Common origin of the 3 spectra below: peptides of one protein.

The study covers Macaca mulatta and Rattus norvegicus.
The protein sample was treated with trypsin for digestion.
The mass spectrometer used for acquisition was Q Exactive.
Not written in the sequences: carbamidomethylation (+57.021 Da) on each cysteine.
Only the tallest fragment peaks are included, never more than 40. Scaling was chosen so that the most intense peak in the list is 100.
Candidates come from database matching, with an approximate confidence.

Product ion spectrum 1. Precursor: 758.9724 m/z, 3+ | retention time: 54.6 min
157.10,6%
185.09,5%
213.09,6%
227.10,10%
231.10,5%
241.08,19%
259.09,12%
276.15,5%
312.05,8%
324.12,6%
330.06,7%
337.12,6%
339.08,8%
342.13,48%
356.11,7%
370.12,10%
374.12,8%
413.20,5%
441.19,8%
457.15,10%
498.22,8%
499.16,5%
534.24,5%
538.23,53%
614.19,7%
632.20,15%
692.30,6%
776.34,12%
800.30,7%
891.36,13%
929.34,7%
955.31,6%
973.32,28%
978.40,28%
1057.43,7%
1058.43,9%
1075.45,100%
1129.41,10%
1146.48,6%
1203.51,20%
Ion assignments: 276.15 is y2; 534.24 is y4; 776.34 is y6; 891.36 is y7; 978.40 is y8; 1075.45 is y9; 538.23 is y9^2; 1146.48 is y10; 1203.51 is y11; 259.09 is b2; 632.20 is b5; 973.32 is b8; 1129.41 is b10; 1057.43 is y9-H2O; 1058.43 is y9-NH3; 241.08 is b2-H2O; 370.12 is b3-H2O; 499.16 is b4-H2O; 614.19 is b5-H2O; 955.31 is b8-H2O; 231.10 is a2; 157.10 is internal VG; 185.09 is internal PS; 213.09 is internal DP; 227.10 is internal PE; 324.12 is internal EDP-H2O; 342.13 is internal EDP; 356.11 is internal EED-H2O; 374.12 is internal EED; 441.19 is internal PEDV; 457.15 is internal DPED; 498.22 is internal PEDVG
Leading candidate: EEEEDPEDVGAPSDNQEEEK
Match probability: 99%

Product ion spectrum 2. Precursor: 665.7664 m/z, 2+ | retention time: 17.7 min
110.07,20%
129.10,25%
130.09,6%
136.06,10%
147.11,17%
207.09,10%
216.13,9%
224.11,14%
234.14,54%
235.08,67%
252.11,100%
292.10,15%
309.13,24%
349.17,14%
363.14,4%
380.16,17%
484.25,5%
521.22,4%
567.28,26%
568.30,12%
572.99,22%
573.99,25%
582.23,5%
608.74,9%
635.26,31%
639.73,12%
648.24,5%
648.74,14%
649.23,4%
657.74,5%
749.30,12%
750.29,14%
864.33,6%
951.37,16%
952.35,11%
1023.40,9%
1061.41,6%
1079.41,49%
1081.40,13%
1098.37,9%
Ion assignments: 147.11 is y1; 234.14 is y2; 349.17 is y3; 521.22 is y5; 635.26 is y7; 749.30 is y8; 864.33 is y9; 951.37 is y10; 1079.41 is y12; 608.74 is y13^2; 252.11 is b2; 309.13 is b3; 380.16 is b4; 582.23 is b6; 129.10 is y1-H2O; 130.09 is y1-NH3; 216.13 is y2-H2O; 1061.41 is y12-H2O; 235.08 is b2-NH3; 292.10 is b3-NH3; 363.14 is b4-NH3; 224.11 is a2; 110.07 is H immonium
Leading candidate: NHGASDNGGGDDSK
Match probability: 99%

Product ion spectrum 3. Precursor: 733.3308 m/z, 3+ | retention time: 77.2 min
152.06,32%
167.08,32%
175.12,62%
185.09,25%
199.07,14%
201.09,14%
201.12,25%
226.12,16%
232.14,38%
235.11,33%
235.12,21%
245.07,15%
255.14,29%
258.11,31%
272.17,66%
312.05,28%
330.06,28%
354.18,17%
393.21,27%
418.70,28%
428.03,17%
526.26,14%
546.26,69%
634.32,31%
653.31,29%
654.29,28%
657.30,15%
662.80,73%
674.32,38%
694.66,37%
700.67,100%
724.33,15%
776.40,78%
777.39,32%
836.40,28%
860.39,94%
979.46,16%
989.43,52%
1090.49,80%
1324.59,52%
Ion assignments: 175.12 is y1; 232.14 is y2; 546.26 is y5; 674.32 is y6; 860.39 is y7; 989.43 is y8; 1090.49 is y9; 1324.59 is y11; 662.80 is y11^2; 657.30 is y6-NH3; 654.29 is y11-NH3^2; 979.46 is y17-H3PO4^2; 526.26 is b6-H3PO4; 776.40 is b8-H3PO4; 700.67 is precursor-H3PO4^3; 235.12 is internal PH; 258.11 is internal QE
Leading candidate: AAGS(ph)KEHLPHTEWQGQEGR
Match probability: 99%

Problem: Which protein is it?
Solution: SPARC-like protein 1 (Sparcl1, P24054, Rattus norvegicus).

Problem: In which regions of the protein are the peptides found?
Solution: EEEEDPEDVGAPSDNQEEEK (191-210), AAGSKEHLPHTEWQGQEGR (267-285), NHGASDNGGGDDSK (316-329).

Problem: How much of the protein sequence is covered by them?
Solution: Coverage: 53 of 634 residues, 8%.